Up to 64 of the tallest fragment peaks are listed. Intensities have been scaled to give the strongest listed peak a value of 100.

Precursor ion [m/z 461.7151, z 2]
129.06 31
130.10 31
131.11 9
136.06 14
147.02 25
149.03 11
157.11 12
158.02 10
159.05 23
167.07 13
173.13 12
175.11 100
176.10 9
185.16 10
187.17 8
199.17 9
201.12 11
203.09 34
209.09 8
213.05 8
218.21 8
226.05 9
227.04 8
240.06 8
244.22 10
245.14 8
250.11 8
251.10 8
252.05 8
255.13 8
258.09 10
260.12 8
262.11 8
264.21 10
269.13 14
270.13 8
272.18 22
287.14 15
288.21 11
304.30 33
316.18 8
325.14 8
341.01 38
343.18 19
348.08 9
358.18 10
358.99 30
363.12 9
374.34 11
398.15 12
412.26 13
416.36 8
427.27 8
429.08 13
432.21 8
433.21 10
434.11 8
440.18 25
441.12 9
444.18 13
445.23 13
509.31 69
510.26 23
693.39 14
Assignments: 343.18 = y(3), 304.30 = y(5)++, 203.09 = b(2), 316.18 = b(3), 157.11 = y(1)-H2O, 325.14 = y(3)-H2O, 412.26 = y(4)-H3PO4, 509.31 = y(5)-H3PO4, 255.13 = y(5)-H3PO4++, 693.39 = y(7)-H3PO4, 185.16 = b(2)-H2O, 175.11 = y(1) or a(2)
Plausible peptides: {"MALPS(+79.97)PAR": "99%"}
Modified residues: phosphorylation on S5
Chemical formula: C36H64N11O13PS
Monoisotopic mass: 921.4143 Da
Precursor mass error: +1.4 ppm
Matched intensity: 33%
Cleavages seen: 3 of 7
Residues whose order the peaks leave open: M1-A2, P4-S5, P6-R8

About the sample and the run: Source species: Mus musculus. MS instrument: Orbitrap Fusion Lumos. Fragments were measured at unit resolution, so match them within 0.5 m/z.